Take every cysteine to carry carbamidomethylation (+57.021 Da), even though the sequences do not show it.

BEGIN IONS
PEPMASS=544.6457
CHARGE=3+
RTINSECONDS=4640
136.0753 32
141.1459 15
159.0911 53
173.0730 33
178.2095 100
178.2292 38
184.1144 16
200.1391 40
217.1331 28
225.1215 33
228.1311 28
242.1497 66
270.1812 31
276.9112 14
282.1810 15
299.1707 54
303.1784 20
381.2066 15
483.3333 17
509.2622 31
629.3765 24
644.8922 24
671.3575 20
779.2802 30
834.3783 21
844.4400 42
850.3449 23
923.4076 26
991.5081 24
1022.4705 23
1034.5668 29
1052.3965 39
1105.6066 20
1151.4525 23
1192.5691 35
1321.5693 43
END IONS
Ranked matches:
#1 NLLSVAYK(+114.04)NVIGAR - fairly confident, 90%
Modifications: a diglycine remnant of ubiquitin on K8; Chemical formula: C72H122N22O21; Monoisotopic mass: 1630.9155 Da; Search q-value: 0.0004; Protein: 14-3-3 protein epsilon (YWHAE, P62258); Location: 43-56; Precursor neutral mass: 1630.915 Da
Peak labels: 136.0753 is immonium Y | 200.1391 is a2 | 228.1311 is b2 | 303.1784 is y3 | 629.3765 is y6 | 1034.5668 is y8 | 1105.6066 is y9

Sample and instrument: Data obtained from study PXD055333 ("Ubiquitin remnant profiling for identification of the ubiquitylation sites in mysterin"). The sample material stems from Homo sapiens. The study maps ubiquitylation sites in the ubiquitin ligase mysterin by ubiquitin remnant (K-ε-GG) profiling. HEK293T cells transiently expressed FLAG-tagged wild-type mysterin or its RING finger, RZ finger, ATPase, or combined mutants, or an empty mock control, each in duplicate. The sample: strain: HEK293T; material: cells; genotype: mysterin RING finger mutant (H4014N) overexpression; extract: K-ε-GG ubiquitin remnant peptide enrichment. Digestion: trypsin. The instrument was Orbitrap Fusion Lumos, and the fragmentation method was HCD.